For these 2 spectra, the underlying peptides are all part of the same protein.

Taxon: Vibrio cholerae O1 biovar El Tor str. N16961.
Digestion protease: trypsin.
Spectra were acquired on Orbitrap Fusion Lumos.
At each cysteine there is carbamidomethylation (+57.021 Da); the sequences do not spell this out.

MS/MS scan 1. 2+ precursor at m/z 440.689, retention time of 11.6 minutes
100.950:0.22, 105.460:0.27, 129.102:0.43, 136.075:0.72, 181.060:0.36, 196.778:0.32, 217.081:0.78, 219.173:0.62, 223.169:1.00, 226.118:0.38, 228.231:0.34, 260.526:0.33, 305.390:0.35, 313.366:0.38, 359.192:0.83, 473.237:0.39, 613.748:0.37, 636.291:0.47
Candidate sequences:
1. DEYNPDK (0.98)
Peaks accounted for: y3 359.192, y4 473.237, y5 636.291, y1-H2O 129.102, a2 217.081, imm(Y) 136.075

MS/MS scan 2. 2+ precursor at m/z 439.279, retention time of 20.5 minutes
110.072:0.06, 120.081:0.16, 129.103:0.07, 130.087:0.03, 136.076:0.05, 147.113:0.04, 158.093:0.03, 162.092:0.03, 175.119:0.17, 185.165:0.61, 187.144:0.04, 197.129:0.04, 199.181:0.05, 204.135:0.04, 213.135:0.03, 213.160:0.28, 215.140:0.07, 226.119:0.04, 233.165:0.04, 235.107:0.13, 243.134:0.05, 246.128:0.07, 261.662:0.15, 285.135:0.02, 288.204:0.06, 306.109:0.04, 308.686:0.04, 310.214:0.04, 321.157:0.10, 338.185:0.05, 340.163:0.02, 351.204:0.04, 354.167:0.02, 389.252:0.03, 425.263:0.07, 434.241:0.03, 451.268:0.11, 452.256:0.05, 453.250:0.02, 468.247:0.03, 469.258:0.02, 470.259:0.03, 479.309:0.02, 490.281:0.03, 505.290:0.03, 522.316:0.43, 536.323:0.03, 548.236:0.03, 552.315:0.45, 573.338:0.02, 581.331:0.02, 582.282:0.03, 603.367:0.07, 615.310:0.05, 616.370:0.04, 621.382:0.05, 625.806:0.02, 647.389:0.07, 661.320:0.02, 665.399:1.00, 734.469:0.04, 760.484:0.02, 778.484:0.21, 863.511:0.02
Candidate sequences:
1. VLLTIYR (0.99)
Peaks accounted for: y1 175.119, y2 338.185, y3 451.268, y4 552.315, y5 665.399, y6 778.484, b2 213.160, y1-NH3 158.093, y2-NH3 321.157, y3-NH3 434.241, y5-H2O 647.389, a2 185.165, int(LT-CO) 187.144, int(LT-H2O) 197.129, int(LT) 215.140, imm(Y) 136.076
Probable second peptide in the scan: NPQLELVPHLR (3+, m/z 439.25): y2 288.204, b3 340.163, y3 425.263, y4 522.316, y5 621.382, y6 734.469, y7 863.511

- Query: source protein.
  DNA gyrase subunit B (gyrB, Q9KVX3).

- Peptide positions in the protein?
  VLLTIYR (130-136), DEYNPDK (482-488).

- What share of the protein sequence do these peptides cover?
  14 of 805 residues (2%).